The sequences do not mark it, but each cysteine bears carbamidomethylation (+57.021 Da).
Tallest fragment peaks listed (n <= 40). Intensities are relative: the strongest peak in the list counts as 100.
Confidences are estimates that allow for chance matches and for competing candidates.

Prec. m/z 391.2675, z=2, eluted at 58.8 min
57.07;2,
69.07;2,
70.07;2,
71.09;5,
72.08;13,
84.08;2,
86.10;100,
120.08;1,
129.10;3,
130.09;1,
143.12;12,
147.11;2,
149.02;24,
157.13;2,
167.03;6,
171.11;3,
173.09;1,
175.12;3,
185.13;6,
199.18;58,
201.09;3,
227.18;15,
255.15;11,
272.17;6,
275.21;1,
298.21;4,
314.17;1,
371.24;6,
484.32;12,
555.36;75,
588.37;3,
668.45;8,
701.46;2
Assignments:
ion	m/z
immonium P	70.07
immonium V	72.08
immonium L/I	86.10
internal IA-28	157.13
y1	175.12
internal IA	185.13
a2	199.18
b2	227.18
y2-17	255.15
y2	272.17
b3	298.21
y3	371.24
y4	484.32
y5	555.36
y6	668.45
Top candidate: IIALVPR, weak; alternatively LLALVPR, weak
These differ only by I and L, which have the same mass.

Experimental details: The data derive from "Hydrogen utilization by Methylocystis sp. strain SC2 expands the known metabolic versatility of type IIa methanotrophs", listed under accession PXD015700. The sample originates from Methylocystis hydrogenophila. Sample details: strain: SC2; material: cells. The proteins underwent trypsin digestion. Mass spectrometer used: Q Exactive.